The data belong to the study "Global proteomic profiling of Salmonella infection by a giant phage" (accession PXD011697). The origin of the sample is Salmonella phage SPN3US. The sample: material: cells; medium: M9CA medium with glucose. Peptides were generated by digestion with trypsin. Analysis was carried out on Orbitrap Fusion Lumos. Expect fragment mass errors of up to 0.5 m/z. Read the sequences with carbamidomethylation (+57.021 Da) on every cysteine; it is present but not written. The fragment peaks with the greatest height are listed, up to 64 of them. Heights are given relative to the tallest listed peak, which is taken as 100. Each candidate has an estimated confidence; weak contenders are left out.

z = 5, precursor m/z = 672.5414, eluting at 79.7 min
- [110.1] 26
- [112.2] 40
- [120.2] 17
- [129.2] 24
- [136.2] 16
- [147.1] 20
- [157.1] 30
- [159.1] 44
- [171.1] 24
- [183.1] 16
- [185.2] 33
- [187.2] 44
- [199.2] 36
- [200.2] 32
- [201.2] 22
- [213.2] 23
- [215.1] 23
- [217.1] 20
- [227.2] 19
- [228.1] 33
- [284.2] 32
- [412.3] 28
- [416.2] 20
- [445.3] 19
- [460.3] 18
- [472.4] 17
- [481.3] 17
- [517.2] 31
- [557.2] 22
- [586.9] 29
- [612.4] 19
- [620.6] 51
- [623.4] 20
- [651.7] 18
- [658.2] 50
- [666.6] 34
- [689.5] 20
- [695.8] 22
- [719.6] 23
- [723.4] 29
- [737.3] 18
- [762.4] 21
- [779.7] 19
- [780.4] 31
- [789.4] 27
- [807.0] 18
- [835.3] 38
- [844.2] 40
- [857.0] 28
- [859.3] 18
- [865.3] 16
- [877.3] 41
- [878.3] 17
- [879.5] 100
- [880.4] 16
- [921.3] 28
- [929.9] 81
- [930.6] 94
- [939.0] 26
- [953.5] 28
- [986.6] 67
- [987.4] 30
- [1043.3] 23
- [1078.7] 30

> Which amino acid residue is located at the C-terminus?
That is lysine (K).

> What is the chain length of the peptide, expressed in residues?
Peptide length = 31 residues.

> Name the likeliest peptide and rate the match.
DANDTGSTDVQVALLTAQINHLQGHFAEHKK (0.99)

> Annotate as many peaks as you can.
110.1 immonium H | 120.2 immonium F | 147.1 y1 | 159.1 a2 | 187.2 b2 | 412.3 y3 | 416.2 b4 | 517.2 b5 | 557.2 b6-NH3 | 586.9 y15³⁺ | 612.4 y5 | 620.6 y16³⁺ | 658.2 y17³⁺ | 666.6 y11²⁺ | 695.8 y18³⁺ | 719.6 y19³⁺ | 723.4 y12²⁺ | 762.4 b8 | 844.2 y14²⁺ | 859.3 b9-H2O | 877.3 b9 | 878.3 b9+i | 879.5 y15²⁺ | 929.9 y16²⁺ | 953.5 y8 | 986.6 y17²⁺ | 1043.3 y18²⁺ | 1078.7 y19²⁺

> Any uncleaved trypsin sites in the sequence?
Yes, 1; the enzyme did not cut after K30.

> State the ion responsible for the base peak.
m/z 879.5 corresponds to y15²⁺, i.e. the last 15 residues (AQINHLQGHFAEHKK), charge 2+.

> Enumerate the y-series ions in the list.
y1, y3, y5, y8, y11, y12, y14, y15, y16, y17, y18 and y19.